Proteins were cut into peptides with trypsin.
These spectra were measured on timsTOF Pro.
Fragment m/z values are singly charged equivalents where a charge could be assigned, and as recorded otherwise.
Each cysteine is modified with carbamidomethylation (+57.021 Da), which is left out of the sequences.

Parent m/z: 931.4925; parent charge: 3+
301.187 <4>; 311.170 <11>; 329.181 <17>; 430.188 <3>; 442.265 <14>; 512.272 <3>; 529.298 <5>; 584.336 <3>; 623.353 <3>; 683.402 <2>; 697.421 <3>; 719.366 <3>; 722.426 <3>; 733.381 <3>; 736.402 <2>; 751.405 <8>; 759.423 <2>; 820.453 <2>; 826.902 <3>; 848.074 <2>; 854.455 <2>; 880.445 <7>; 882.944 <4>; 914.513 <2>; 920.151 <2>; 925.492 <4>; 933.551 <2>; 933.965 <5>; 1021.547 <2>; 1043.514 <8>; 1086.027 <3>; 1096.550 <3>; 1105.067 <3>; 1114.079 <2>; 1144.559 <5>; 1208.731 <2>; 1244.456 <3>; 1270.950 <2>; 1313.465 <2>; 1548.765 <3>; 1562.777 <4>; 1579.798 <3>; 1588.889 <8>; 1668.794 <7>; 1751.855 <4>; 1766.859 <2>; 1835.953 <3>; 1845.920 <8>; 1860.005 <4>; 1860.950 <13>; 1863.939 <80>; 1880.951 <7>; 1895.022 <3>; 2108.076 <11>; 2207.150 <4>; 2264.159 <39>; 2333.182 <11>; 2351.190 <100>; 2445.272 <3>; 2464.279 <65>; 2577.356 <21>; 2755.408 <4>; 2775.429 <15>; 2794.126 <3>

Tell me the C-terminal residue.
Arginine [R].

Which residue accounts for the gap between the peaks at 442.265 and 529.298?
The difference is 87.033, which corresponds to serine (S), residue mass 87.032.

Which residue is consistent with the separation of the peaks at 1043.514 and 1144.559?
The gap amounts to 101.045; the matching residue is threonine (T) at residue mass 101.048.

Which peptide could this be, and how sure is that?
NTLLSGVNLLVHQTASTYEQSTFLR - firm

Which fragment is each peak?
2351.190 -> y(21); 1863.939 -> y(16)-NH3; 2464.279 -> y(22); 2264.159 -> y(20); 2577.356 -> y(23); 329.181 -> b(3); 442.265 -> b(4); 2108.076 -> y(18); 2333.182 -> y(21)-H2O; 311.170 -> b(3)-H2O; 751.405 -> y(6); 1043.514 -> y(8); 1668.794 -> y(14); 880.445 -> y(7); 1880.951 -> y(16); 529.298 -> b(5); 1144.559 -> y(9); 2207.150 -> y(19); 301.187 -> a(3); 925.492 -> precursor-H2O^3; 512.272 -> b(5)-NH3; 1895.022 -> b(18)-H2O; 623.353 -> y(5)

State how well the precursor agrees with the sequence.
theoretical_mz=931.4908; error=+1.9 ppm.